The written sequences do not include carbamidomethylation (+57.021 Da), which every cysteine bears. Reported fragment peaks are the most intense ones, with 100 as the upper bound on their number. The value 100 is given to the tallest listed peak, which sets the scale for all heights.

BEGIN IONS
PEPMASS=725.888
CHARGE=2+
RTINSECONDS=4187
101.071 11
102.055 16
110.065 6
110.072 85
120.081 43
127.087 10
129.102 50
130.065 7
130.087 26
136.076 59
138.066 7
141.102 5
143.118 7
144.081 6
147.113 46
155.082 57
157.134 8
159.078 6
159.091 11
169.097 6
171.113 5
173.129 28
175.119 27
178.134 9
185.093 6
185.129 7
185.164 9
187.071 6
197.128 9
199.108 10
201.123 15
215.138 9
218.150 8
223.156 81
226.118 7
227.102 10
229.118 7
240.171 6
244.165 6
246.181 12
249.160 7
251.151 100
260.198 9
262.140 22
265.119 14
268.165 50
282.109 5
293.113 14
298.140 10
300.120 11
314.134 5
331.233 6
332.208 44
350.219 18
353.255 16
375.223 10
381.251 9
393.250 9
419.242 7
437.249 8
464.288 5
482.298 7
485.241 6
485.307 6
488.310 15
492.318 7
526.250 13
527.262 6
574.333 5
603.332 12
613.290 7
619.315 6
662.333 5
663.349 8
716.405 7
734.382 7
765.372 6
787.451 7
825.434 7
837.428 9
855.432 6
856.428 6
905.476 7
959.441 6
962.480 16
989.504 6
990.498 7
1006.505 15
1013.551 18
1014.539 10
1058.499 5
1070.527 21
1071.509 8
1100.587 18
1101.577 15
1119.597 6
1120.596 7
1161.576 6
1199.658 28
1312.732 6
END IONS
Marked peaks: b2 = 155.082, y1-18 = 129.102, b3 = 268.165, y1 = 147.113, imm(F) = 120.081, y1-17 = 130.087, y9 = 1070.527, a4 = 353.255, y2 = 246.181, a2 = 127.087, b4 = 381.251, y3 = 393.250, b5 = 482.298, y8-64 = 905.476, y4 = 492.318, y10-64 iso1 = 1120.596, y10-64 = 1119.597, a3 = 240.171, y8^2 = 485.241, b9 = 959.441, y7 = 855.432, b5-18 = 464.288
Ranking:
* PGLLTNTM[Oxidation]DVFVK 99%
Protein match: DNA-dependent protein kinase catalytic subunit (PRKDC, P78527) | Position in protein: 3995-4007 | Observed mass: 1449.761 Da | Termini: one end was not made by the enzyme | Order not shown by the fragments: P1-G2, T7-D9

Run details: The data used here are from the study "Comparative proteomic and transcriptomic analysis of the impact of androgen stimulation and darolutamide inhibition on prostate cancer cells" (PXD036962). The specimen is from Homo sapiens. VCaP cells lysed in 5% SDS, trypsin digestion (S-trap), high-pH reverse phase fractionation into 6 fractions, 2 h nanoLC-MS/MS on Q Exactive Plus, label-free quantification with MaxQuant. Conditions of this sample: strain: VCaP; material: prostate cancer cell line. The enzyme used for digestion was trypsin. Instrument: Q Exactive Plus (fragmentation by HCD).